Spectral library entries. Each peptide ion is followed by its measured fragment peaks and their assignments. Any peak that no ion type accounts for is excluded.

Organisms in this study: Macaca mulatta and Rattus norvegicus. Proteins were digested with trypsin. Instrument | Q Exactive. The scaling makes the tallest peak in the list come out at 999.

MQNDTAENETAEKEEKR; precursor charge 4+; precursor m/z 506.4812
175.1187 : 999 y1+
260.1040 : 488 b2+
303.2129 : 824 y2+
432.2556 : 345 y3+
445.2373 : 353 y7++
495.7629 : 790 y8++
561.2969 : 769 y4+
572.2084 : 426 b5-H2O+
590.2157 : 317 b5+
617.3058 : 577 y10++
672.8219 : 425 y11-H2O++
673.3157 : 440 y11-NH3++
681.8268 : 422 y11++
689.3951 : 632 y5+
717.3446 : 334 y12++
818.4344 : 494 y6+
889.4667 : 517 y7+
990.5143 : 445 y8+
Confidence in the match: secure

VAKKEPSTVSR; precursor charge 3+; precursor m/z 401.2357
84.0448 : 181 immonium E-H2O
84.0812 : 999 immonium K-NH3
102.0552 : 117 immonium E
112.0870 : 109 immonium R-NH3
143.1178 : 233 a2+
158.0919 : 144 y1-NH3+
171.1128 : 122 b2+
175.1187 : 655 y1+
361.2189 : 148 y3+
457.2766 : 121 internal AKKE
462.2660 : 226 y4+
516.2944 : 118 y9++
549.2975 : 134 y5+
551.8132 : 123 y10++
646.3499 : 538 y6+
775.3915 : 229 y7+
903.4863 : 158 y8+
Confidence in the match: secure